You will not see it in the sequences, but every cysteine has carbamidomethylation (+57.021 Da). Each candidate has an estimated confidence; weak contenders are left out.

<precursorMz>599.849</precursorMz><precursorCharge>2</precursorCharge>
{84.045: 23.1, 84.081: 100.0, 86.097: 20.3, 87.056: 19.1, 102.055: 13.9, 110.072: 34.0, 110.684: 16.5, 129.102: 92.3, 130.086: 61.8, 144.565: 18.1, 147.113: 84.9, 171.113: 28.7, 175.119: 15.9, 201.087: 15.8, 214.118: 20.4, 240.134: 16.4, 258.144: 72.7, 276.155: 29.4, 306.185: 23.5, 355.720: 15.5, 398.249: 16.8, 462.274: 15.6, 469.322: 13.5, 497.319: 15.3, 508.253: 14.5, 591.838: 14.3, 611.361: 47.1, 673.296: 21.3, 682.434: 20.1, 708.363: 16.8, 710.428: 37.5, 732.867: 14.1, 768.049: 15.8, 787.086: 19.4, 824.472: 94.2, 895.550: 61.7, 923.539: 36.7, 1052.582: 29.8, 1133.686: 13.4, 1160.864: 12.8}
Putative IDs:
* RLQVNVNVEK (0.99)
Molecular formula: C51H91N17O16
Bonds covered: 7 of 9
Observed mass: 1197.683 Da
Residues whose order the peaks leave open: R1-Q3
Matched peaks: 84.08 imm. K-NH3, 824.47 b7, 129.10 y1-H2O, 147.11 y1, 258.14 y2-H2O, 130.09 y1-NH3, 895.55 a8, 611.36 b5, 710.43 b6, 923.54 b8, 1052.58 b9, 276.16 y2, 306.19 b5²⁺, 84.05 imm. E-H2O, 214.12 internal VN, 86.10 imm. L/I, 682.43 a6, 87.06 imm. N, 398.25 b3, 462.27 b8²⁺, 355.72 b6²⁺, 497.32 b4, 102.06 imm. E, 469.32 a4

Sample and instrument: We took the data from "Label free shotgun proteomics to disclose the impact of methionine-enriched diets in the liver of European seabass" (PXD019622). Sampled organism(s): Dicentrarchus labrax. Conditions of this sample: material: liver; time: 85 days of feeding. The proteins had been digested by trypsin. Instrument of acquisition: Q Exactive.